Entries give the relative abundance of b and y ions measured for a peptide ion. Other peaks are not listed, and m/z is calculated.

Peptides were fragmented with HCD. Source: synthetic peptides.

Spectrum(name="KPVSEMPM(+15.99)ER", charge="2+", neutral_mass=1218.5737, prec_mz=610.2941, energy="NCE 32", mz=[175.119,226.155,304.162,325.223,412.255,541.298,546.247,548.250,672.339,679.290,808.333,895.365,994.433,1091.486], intensity=[240,250,74,288,80,85,616,423,204,292,135,1000,708,880], label=["y1","b2","y2","b3","b4","b5","y9^2+","y4","b6","y5","y6","y7","y8","y9"])

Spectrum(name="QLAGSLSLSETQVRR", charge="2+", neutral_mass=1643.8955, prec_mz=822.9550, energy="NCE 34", mz=[175.119,242.150,313.187,538.296,638.354,659.395,702.384,758.926,1075.585,1403.760,1470.791], intensity=[1000,628,213,128,142,190,149,161,153,154,160], label=["y1","b2","b3","y9^2+","y11^2+","y5","y13^2+","y14^2+","y9","y13","b14"])

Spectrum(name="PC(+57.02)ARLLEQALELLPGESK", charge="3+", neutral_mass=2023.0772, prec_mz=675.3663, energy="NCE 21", mz=[147.113,234.145,243.118,484.753,493.282,517.262,520.271,576.813,630.346,641.335,697.877,743.430,754.419,872.472,884.004,895.977,985.556,1039.535,1056.594], intensity=[68,117,271,192,48,1000,788,547,406,968,828,430,448,471,95,66,223,114,79], label=["y1","y2","b4^2+","b8^2+","y9^2+","y5","b9^2+","b10^2+","y6","b11^2+","b12^2+","y7","b13^2+","y8","y16^2+","b16^2+","y9","b9","y10"])

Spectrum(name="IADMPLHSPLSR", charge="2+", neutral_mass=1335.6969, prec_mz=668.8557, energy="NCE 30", mz=[175.119,185.128,262.151,300.155,348.693,405.235,431.196,453.761,472.288,519.282,528.249,559.320,576.795,612.314,641.333,696.379,778.392,809.463,865.424,906.516,1037.556,1075.560,1152.583,1223.620], intensity=[64,83,10,669,144,25,40,564,191,386,52,329,149,257,14,336,52,124,53,1000,59,10,141,43], label=["y1","b2","y2","b3","y6^2+","y7^2+","b4","y8^2+","y4","y9^2+","b5","y5","y10^2+","y11^2+","b6","y6","b7","y7","b8","y8","y9","b10","y10","y11"])

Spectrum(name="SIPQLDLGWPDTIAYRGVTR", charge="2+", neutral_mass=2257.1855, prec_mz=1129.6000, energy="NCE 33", mz=[175.119,201.123,276.167,298.176,426.235,432.257,539.319,624.838,717.878,746.389,767.430,802.931,860.444,916.986,1010.531,1029.542,1036.590,1107.583,1248.670], intensity=[154,11,15,11,18,68,39,62,39,71,20,1000,53,37,21,431,312,84,87], label=["y1","b2","y2","b3","b4","y4","b5","y11^2+","y12^2+","y13^2+","b7","y14^2+","y15^2+","y16^2+","b9","y18^2+","y9","b10","y11"])

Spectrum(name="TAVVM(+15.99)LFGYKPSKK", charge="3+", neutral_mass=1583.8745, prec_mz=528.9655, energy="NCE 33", mz=[147.113,173.092,230.150,272.160,275.208,294.197,362.240,371.229,375.729,404.240,459.293,477.774,518.264,534.316,587.388,607.834,631.348,657.368,706.902,742.421,750.451,807.472,954.541,1067.625,1214.660,1313.729], intensity=[182,1000,7,185,42,8,27,18,7,43,409,106,19,135,108,632,23,666,488,115,59,375,320,211,55,7], label=["y1","b2","y4^2+","b3","y2","y5^2+","y3","b4","y6^2+","y7^2+","y4","y8^2+","b5","y9^2+","y5","y10^2+","b6","y11^2+","y12^2+","y13^2+","y6","y7","y8","y9","y10","y11"])

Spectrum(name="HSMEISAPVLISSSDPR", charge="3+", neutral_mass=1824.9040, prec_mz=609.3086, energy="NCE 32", mz=[175.119,225.098,272.172,343.152,356.139,378.671,387.199,427.197,474.231,476.731,485.181,533.273,535.796,561.263,598.265,648.295,685.297,756.334,761.379,853.387,874.463,952.456,973.531,1065.540,1070.584], intensity=[61,28,1000,6,9,22,15,126,22,40,53,22,13,102,63,340,43,317,185,14,97,236,24,117,26], label=["y1","b2","y2","b6^2+","b3","b7^2+","y3","b8^2+","y4","b9^2+","b4","b10^2+","y10^2+","y5","b5","y6","b6","b7","y7","b8","y8","b9","y9","b10","y10"])

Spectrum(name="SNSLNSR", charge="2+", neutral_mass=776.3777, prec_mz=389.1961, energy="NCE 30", mz=[175.119,202.082,262.151,289.114,376.194,489.278,576.310,690.353], intensity=[273,300,144,54,732,330,1000,58], label=["y1","b2","y2","b3","y3","y4","y5","y6"])